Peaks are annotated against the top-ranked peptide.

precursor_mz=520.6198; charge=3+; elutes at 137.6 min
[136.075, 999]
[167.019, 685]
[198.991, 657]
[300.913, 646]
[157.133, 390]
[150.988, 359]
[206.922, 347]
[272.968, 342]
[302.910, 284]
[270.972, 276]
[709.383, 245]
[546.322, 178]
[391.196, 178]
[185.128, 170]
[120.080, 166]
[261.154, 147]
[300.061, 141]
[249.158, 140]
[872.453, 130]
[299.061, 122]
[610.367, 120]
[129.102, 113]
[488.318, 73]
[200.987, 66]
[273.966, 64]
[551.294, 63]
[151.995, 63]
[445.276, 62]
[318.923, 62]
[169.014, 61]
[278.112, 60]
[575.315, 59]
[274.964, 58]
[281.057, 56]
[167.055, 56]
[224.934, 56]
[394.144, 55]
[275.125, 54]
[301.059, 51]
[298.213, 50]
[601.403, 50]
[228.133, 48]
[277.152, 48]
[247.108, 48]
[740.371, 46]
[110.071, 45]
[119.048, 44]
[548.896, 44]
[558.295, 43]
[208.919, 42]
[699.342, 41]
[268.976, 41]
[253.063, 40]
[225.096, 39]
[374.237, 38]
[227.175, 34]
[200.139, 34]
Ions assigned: 261.154 = y2, 374.237 = y3, 445.276 = y4, 546.322 = y5, 709.383 = y6, 872.453 = y7, 185.128 = b2, 298.213 = b3, 575.315 = b5, 129.102 = y1-H2O, 558.295 = b5-NH3, 157.133 = a2, 391.196 = LYN internal, 136.075 = imm(Y)
Possible identities:
#1 AILYNIYYTALNK (confidence 99%)
PTMs: none
Elemental formula: C75H114N16O20
Explained intensity: 32%
Backbone bonds with an ion: 9 of 12
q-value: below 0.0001
Protein's organism: Saccharomyces cerevisiae
Measured neutral mass: 1558.838 Da
Residues the ladder does not order: A1-I2, Y4-N5, N12-K13

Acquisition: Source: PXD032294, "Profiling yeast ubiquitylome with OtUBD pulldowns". The sample was sourced from Saccharomyces cerevisiae. Experimental condition: material: whole cell lysate, affinity pulldown eluate; medium: YPD; time: mid-exponential phase. Proteins were cut into peptides with trypsin. Acquisition was done on Q Exactive.